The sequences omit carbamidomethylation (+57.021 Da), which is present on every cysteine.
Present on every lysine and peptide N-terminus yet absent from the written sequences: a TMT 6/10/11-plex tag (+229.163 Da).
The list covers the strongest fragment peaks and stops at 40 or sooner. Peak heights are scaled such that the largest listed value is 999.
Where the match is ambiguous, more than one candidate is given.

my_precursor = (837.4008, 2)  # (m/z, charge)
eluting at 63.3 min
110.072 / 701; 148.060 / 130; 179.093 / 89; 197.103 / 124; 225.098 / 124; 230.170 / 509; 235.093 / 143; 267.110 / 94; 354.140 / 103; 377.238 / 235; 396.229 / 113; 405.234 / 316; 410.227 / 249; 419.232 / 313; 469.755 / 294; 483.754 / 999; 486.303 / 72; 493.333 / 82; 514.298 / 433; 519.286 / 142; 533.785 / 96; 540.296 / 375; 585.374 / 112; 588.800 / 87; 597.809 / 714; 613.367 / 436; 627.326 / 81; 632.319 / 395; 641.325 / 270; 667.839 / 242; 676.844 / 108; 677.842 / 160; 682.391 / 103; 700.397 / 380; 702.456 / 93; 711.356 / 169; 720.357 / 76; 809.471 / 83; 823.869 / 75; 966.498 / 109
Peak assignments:
- y1+, 148.060
- y2+, 235.093
- b1+, 377.238
- b2+, 514.298
- b3+, 613.367
- b4+, 700.397
- b6+, 966.498
- b6++, 483.754
- b7++, 540.296
- b8++, 597.809
- b9++, 641.325
- b10++, 676.844
- b11++, 720.357
- b4-H2O+, 682.391
- b8-H2O++, 588.800
- b9-H2O++, 632.319
- b10-H2O++, 667.839
- b11-H2O++, 711.356
- a2+, 486.303
- a3+, 585.374
- int SH-CO, 197.103
- int SH, 225.098
- int HE, 267.110
- int SHE, 354.140
- Imm-H, 110.072
- tag ion, 230.170
Best candidate: FHVSHELDSASSE (confidence 0.99)
Modified residues: only the fixed ones
Chemical formula: C69[13C]4H109N18[15N]O26
Theoretical neutral mass: 1672.7896 Da
Share of listed intensity explained: 77%
Cleavages seen: 11 of 12
Specificity: one end was not made by the enzyme

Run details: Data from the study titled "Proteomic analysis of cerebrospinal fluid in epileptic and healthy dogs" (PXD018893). Taxonomy: Canis lupus familiaris. Recorded for this sample: material: cerebrospinal fluid. Proteolysis: trypsin. Run on Q Exactive Plus.